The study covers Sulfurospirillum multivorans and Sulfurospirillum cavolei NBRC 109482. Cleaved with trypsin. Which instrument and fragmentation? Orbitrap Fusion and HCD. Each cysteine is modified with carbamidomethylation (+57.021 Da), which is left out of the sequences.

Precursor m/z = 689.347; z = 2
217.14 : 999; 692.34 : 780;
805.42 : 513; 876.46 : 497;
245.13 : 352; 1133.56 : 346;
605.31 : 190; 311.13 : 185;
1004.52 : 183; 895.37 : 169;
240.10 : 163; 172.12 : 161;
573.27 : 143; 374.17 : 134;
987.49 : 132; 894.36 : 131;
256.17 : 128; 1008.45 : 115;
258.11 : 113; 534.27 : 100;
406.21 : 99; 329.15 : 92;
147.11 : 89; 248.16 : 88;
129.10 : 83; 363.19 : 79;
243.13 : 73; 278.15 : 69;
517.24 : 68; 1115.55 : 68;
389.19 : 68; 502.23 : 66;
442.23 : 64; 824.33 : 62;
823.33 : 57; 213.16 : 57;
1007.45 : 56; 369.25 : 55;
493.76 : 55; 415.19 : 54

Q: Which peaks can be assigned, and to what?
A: 147.11 (y(1) +K), 278.15 (y(2) +M), 406.21 (y(3) +Q), 534.27 (y(4) +Q), 605.31 (y(5) +A), 692.34 (y(6) +S), 805.42 (y(7) +I), 876.46 (y(8) +A), 1004.52 (y(9) +Q), 1133.56 (y(10) +E), 245.13 (b(2) +MI), 374.17 (b(3) +E), 502.23 (b(4) +Q), 573.27 (b(5) +A), 129.10 (y(1)-H2O), 389.19 (y(3)-NH3), 517.24 (y(4)-NH3), 987.49 (y(9)-NH3), 493.76 (y(9)-H2O^2), 1115.55 (y(10)-H2O), 217.14 (a(2)), 240.10 (int EQ-H2O), 243.13 (int IE), 258.11 (int EQ), 311.13 (int EQA-H2O), 329.15 (int EQA), 415.19 (int SAQQ), 442.23 (int IEQA)

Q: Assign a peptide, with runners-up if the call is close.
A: MIEQAISAQQMK
Chance of being right: 0.99
Other contenders: none found

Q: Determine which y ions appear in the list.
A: y1, y2, y3, y4, y5, y6, y7, y8, y9 and y10.

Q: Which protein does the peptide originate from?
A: RNA polymerase-binding transcription factor DksA (SMUL_0706, A0AA86AJQ0, Sulfurospirillum multivorans), residues 53 to 64.

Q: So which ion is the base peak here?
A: The peak at m/z 217.14 is the ion a(2), which here means the first 2 residues (MI), charge 1+, minus CO.